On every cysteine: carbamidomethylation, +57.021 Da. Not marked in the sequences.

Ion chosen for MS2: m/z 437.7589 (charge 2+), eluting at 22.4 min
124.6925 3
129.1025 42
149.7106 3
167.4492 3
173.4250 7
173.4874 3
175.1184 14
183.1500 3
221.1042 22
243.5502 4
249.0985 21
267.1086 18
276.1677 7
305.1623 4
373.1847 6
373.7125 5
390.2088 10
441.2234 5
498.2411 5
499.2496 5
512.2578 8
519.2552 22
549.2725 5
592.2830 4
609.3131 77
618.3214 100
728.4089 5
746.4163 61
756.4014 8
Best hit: KKVENTR
Est. probability: 99%
Modified residues: none | Protein match: Calcyclin-binding protein (CACYBP, Q9HB71) | Protein's organism: Homo sapiens | Observed mass: 873.503 Da | Residues whose order the peaks leave open: none
Peak annotations: 175.1184 (y1), 276.1677 (y2), 390.2088 (y3), 519.2552 (y4), 618.3214 (y5), 746.4163 (y6), 373.7125 (y6++), 373.1847 (y3-NH3), 728.4089 (y6-H2O)

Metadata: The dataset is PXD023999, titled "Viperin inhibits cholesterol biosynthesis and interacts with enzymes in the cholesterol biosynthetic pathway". The analysed material came from Homo sapiens. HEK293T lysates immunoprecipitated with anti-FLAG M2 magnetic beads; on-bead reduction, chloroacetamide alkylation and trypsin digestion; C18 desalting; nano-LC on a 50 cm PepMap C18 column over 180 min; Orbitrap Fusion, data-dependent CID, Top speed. Experimental condition: strain: HEK293T; material: cells; genotype: 3x-FLAG-viperin overexpression; treatment: anti-FLAG pull-down; extract: anti-FLAG immunoprecipitation. For digestion, trypsin was used. Setup: Orbitrap Fusion, HCD.